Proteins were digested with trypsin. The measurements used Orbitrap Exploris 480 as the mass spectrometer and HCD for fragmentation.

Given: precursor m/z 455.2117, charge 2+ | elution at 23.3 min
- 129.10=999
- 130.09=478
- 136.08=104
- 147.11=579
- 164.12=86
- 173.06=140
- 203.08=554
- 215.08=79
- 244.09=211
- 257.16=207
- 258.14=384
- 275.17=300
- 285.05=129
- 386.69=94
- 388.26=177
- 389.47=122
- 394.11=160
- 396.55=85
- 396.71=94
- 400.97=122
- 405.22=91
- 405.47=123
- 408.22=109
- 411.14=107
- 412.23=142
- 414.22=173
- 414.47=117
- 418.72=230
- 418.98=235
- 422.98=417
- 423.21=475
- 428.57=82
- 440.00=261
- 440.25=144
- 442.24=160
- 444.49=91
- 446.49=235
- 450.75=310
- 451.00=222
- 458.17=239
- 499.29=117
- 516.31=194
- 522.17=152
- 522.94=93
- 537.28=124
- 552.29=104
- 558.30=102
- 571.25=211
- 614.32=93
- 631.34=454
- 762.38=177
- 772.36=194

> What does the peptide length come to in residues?
A total of 7 residues.

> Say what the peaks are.
147.11 = y1 | 275.17 = y2 | 388.26 = y3 | 516.31 = y4 | 631.34 = y5 | 762.38 = y6 | 394.11 = b3 | 522.17 = b4 | 129.10 = y1-H2O | 130.09 = y1-NH3 | 257.16 = y2-H2O | 258.14 = y2-NH3 | 499.29 = y4-NH3 | 614.32 = y5-NH3 | 215.08 = b2-CH4SO | 458.17 = b4-CH4SO | 571.25 = b5-CH4SO

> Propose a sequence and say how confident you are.
M(ox)MDQIQK [98%]

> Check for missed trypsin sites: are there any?
No, none.

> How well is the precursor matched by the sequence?
theoretical_mz=455.2121; error=-0.8 ppm.

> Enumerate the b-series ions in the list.
b3 and b4.

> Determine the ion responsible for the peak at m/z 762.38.
Ion y6 is the peak at m/z 762.38: the last 6 residues (MDQIQK), charge 1+.